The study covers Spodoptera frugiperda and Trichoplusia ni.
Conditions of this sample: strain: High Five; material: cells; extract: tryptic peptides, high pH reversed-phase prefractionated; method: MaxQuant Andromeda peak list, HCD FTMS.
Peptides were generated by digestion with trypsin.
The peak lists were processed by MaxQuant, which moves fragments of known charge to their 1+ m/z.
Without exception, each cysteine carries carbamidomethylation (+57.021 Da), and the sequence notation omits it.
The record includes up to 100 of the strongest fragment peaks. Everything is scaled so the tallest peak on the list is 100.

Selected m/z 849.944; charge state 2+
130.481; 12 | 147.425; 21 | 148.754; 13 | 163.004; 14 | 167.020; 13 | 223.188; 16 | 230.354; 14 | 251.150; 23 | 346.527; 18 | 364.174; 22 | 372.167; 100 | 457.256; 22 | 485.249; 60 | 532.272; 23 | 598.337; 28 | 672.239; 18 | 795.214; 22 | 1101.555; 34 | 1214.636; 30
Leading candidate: YAHLIGQEAAIDAAQK
Probability correct: 90%
Mods: none
Chemical formula: C75H119N21O24
Calculated monoisotopic mass: 1697.8737 Da
Share of listed intensity explained: 63%
Neutral mass: 1697.873 Da
Order taken from the database: Y1-H3, G6-I11, D12-K16
Peak labels:
mz,ion
372.167,b3
485.249,b4
1101.555,y11
1214.636,y12
598.337,b5
532.272,y5
251.150,internal HL
457.256,a4